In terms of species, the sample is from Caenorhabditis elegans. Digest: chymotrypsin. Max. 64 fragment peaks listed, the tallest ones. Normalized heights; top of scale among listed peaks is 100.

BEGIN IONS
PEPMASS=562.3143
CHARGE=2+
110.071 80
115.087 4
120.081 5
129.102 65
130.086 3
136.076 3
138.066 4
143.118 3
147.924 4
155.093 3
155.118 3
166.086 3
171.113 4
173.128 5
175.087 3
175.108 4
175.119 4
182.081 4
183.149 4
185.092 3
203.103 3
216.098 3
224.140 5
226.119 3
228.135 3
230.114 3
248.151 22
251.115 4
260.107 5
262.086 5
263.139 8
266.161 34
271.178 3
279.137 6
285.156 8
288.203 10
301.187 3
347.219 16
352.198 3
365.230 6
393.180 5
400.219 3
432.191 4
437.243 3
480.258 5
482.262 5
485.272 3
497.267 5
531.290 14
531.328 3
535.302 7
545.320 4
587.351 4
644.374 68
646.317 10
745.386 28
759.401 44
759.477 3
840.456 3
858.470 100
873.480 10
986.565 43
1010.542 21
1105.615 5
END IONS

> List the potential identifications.
HKVDGGIERL (almost certain, 99%)

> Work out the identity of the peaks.
mz,ion
288.203,y2
587.351,y5
644.374,y6
759.401,y7
858.470,y8
986.565,y9
266.161,b2
365.230,b3
480.258,b4
271.178,y2-NH3
400.219,y3-NH3
840.456,y8-H2O
485.272,y9-NH3++
248.151,b2-H2O
347.219,b3-H2O
143.118,int. GI-CO
171.113,int. GI
228.135,int. GGI
110.071,imm H

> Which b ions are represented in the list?
b2, b3 and b4.

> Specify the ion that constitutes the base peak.
The peak at m/z 858.470 comes from y8, that is, the last 8 residues (VDGGIERL), charge 1+.